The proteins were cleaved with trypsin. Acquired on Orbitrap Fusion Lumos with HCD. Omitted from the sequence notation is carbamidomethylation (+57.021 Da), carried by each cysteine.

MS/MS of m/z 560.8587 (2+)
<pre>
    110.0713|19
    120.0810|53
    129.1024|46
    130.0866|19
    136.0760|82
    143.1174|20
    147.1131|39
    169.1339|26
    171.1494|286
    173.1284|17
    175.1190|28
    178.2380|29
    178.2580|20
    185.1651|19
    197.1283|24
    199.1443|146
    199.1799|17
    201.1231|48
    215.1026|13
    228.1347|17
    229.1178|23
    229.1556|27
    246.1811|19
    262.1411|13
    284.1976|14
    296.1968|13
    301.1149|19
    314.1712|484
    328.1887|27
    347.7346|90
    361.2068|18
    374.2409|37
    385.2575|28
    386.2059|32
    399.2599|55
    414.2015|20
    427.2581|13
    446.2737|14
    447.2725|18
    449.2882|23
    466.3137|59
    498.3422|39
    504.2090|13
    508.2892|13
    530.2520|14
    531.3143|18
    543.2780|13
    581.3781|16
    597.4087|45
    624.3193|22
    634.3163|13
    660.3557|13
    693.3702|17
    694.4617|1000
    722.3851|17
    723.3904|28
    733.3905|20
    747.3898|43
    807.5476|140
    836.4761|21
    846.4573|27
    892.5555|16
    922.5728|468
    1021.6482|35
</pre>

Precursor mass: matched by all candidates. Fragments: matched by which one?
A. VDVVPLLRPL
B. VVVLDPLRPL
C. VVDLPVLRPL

C, i.e. VVDLPVLRPL.

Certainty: 0.99
Assignments: y2 (229.16); y3 (385.26); y4 (498.34); y5 (597.41); y6 (694.46); y6++ (347.73); y7 (807.55); y8 (922.57); y9 (1021.65); b2 (199.14); b3 (314.17); b4 (427.26); b8 (892.56); a2 (171.15); a4 (399.26); internal PV-CO (169.13); internal PV (197.13); internal DL-CO (201.12); internal VD (215.10); internal DL (229.12); internal VDL (328.19); internal PVLR (466.31)